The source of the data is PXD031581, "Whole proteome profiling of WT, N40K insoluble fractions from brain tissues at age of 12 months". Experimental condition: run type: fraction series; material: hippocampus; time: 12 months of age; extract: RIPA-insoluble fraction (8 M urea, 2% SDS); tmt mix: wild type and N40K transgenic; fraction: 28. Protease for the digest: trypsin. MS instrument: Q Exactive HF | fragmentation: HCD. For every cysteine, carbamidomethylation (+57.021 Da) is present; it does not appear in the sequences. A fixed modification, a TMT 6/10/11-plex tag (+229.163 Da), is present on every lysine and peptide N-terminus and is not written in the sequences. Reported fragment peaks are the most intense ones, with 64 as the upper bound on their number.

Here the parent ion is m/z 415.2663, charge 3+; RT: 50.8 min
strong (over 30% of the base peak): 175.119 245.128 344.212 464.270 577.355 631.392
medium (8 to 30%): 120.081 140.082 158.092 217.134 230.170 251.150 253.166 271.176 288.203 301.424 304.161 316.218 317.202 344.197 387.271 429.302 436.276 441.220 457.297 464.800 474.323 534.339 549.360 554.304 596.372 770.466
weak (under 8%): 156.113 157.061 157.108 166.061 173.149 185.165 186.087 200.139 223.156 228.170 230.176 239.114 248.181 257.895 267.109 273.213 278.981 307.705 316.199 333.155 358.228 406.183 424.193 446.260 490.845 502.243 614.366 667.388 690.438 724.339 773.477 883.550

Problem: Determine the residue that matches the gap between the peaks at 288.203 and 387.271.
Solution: The two peaks differ by 99.068; this matches valine (V), residue mass 99.068.

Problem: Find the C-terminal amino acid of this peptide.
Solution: Arginine, symbol R.

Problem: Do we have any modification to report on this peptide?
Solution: No reportable modification.

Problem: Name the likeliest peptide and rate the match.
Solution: {"NLRPFVLR": 0.99}

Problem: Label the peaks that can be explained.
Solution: 175.119 y1, 631.392 y5, 344.212 b1, 245.128 int PF, 230.170 intact tag, 457.297 b2, 217.134 int PF-CO, 534.339 y4, 158.092 y1-NH3, 344.197 int PFV, 596.372 b3-NH3, 271.176 y2-NH3, 120.081 imm(F), 429.302 a2, 387.271 y3, 316.218 a1, 288.203 y2, 770.466 y6-NH3, 883.550 y7-NH3, 614.366 y5-NH3, 157.108 y1-H2O, 316.199 y5++
Probable co-eluting peptide: SFLLIHER, 3+, precursor 415.25. Ions: 304.161 y2, 441.220 y3, 464.270 b2, 554.304 y4, 577.355 b3, 667.388 y5, 690.438 b4